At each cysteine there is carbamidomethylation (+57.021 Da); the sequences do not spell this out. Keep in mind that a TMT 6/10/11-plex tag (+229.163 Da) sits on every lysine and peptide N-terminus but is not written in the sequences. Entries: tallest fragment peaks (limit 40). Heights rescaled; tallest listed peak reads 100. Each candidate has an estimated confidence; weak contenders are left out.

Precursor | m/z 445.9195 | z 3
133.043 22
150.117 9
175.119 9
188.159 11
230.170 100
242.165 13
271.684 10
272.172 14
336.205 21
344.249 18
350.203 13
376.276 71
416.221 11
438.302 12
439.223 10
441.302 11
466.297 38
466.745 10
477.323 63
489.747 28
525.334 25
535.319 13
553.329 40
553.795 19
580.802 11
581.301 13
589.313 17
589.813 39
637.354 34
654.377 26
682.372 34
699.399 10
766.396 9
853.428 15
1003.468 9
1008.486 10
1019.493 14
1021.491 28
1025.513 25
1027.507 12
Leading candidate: PRSECTK
Assignment confidence: 99%
Next best: none found
Formula: C50[13C]8H100N14[15N]2O17S
Monoisotopic mass: 1334.7382 Da
Mass error: -1.2 ppm
Explained intensity: 51%
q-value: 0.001
Source protein: Solute carrier family 25 member 3 (Slc25a3, Q8VEM8)
Location: 248-254
Measured neutral mass: 1334.737 Da
Identified fragments: {"imm(C(cam))": 133.043, "intact tag": 230.170, "b2(2+)": 242.165, "b4(2+)": 350.203, "y1": 376.276, "b2-17": 466.297, "y2": 477.323, "b3-17": 553.329, "y3": 637.354, "b4-17": 682.372, "b4": 699.399, "y4": 766.396, "y5": 853.428}

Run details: The sample was obtained from Mus musculus. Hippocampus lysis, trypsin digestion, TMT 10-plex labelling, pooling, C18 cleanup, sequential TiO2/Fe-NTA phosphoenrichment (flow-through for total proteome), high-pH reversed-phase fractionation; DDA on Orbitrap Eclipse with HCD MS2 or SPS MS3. Sample details: strain: C57BL/6J background; material: hippocampus; time: postnatal day 20; extract: total proteome (phospho-enrichment flow-through), high-pH reversed-phase fraction; tmt mix: 5 control and 5 Ndr1/2 double knockout hippocampi; fraction: high-pH fraction 4. The proteins were cleaved with trypsin. Acquisition: HCD on Orbitrap Eclipse.